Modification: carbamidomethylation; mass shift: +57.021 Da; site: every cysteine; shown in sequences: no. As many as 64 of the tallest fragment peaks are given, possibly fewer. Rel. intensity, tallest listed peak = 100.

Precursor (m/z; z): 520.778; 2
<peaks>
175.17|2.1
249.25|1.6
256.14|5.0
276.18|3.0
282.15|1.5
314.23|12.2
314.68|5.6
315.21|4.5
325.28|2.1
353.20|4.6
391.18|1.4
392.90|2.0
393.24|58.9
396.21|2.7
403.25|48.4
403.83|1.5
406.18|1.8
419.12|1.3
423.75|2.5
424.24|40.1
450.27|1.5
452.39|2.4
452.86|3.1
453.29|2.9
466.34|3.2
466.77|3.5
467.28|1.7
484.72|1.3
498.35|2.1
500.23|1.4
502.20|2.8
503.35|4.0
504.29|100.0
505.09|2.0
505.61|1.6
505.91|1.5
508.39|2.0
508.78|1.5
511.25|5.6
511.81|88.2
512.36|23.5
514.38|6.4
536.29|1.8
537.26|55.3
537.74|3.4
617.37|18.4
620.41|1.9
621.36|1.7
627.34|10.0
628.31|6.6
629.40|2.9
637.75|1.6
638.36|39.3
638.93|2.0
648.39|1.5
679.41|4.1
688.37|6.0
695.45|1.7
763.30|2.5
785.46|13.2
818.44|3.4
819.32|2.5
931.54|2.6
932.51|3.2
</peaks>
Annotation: 175.17 y1 +R, 403.25 y3 +PM, 504.29 y4 +T, 617.37 y5 +L, 688.37 y6 +A, 785.46 y7 +P, 393.24 y7 2+, 256.14 b2 +(+27.99)-LN, 353.20 b3 +P, 424.24 b4 +A, 537.26 b5 +L, 638.36 b6 +T, 325.28 a3, 396.21 a4, 511.81 p-H2O 2+
Matches: {"(+27.99)-LNPALTPMR": "strong"}
Modifications: formylation on the N-terminus | Molecular formula: C45H77N13O13S | Theoretical neutral mass: 1039.5485 Da | Intensity explained: 74% | Backbone bonds with an ion: 6 of 8 | Organism: Prymnesium parvum | Measured neutral mass: 1039.541 Da | Order not shown by the fragments: L1-N2, P7-M8

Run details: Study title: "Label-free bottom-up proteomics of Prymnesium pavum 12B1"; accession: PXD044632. The sample was obtained from Prymnesium parvum. Conditions of this sample: strain: 12B1; material: lyophilized cell pellet; extract: tryptic peptides (urea/SDS lysate). Proteins were cut into peptides with trypsin. Instrument: Orbitrap Fusion, CID. MS2 resolution: low (0.5 m/z tolerance).